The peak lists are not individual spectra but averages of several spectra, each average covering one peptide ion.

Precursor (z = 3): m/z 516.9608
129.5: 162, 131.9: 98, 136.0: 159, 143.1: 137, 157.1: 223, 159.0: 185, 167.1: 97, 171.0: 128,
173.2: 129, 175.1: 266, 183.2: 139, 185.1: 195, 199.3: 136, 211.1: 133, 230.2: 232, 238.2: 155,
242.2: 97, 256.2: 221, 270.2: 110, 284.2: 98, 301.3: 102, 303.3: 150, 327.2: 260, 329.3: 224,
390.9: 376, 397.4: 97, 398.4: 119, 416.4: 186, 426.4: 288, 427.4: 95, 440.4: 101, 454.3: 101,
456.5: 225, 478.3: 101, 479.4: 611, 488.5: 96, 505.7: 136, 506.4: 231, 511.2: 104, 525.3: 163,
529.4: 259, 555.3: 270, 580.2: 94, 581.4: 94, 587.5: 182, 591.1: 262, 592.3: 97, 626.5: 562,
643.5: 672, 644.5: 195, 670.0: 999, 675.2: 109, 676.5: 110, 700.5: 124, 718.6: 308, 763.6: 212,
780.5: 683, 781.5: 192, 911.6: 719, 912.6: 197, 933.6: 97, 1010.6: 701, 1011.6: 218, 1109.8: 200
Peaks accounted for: y1 +R = 175.1, y2 +Q = 303.3, y3 +I = 416.4, y4 +I = 529.4, y5 +N = 643.5, y6 +H = 780.5, y6^2 = 390.9, y7 +M = 911.6, y7^2 = 456.5, y8 +V = 1010.6, y9 +V = 1109.8, y9^2 = 555.3, y10^2 +A = 591.1, y11^2 +A = 626.5, y12^2 +S = 670.0, y13^2 +P = 718.6, y13^3 = 479.4, b2 +IP = 211.1, b5 +SAA = 440.4, a2 = 183.2, a3 = 270.2, y5 isotope = 644.5, y6 isotope = 781.5, y7 isotope = 912.6, y8 isotope = 1011.6
Candidates:
- IPSAAVVMHNIIQR, firm, 99%
PTMs: none
Order not shown by the fragments: none

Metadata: Sample organism: Zea mays. The data were collected using HCD fragmentation. Fragments were measured at unit resolution, so match them within 0.5 m/z.